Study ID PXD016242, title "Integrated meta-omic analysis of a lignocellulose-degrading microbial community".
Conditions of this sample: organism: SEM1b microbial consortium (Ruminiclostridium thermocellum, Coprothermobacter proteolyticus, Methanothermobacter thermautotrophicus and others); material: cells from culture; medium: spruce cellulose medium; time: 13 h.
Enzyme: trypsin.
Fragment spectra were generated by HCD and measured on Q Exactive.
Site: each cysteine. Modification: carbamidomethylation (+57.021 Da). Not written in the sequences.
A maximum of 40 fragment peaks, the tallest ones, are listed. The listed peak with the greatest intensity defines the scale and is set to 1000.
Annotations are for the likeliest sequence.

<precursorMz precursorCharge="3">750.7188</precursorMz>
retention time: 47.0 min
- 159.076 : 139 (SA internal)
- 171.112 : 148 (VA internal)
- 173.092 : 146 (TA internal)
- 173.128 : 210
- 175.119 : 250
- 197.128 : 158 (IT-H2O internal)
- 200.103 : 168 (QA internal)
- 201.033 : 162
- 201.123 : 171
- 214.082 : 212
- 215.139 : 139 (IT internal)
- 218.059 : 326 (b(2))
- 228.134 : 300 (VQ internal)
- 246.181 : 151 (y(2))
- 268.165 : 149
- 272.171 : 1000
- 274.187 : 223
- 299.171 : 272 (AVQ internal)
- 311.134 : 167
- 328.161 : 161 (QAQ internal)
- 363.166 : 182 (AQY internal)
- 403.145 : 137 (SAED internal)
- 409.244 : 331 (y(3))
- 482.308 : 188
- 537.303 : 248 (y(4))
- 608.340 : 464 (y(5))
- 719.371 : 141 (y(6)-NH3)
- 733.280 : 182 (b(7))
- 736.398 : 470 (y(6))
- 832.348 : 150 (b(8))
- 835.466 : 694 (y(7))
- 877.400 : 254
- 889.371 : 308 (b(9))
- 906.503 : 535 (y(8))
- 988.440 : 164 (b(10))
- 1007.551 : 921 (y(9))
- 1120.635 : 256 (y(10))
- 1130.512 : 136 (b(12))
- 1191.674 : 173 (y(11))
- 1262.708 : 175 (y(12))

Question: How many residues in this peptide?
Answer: Residues: 22.

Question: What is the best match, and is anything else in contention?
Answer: GCSAEDIVGVAAITAVQAQYVK (high)

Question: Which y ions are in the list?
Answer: y2, y3, y4, y5, y6, y7, y8, y9, y10, y11 and y12.

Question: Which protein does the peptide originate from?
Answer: Phosphate acetyltransferase (pta, O52593, Acetivibrio thermocellus), residues 310 to 331.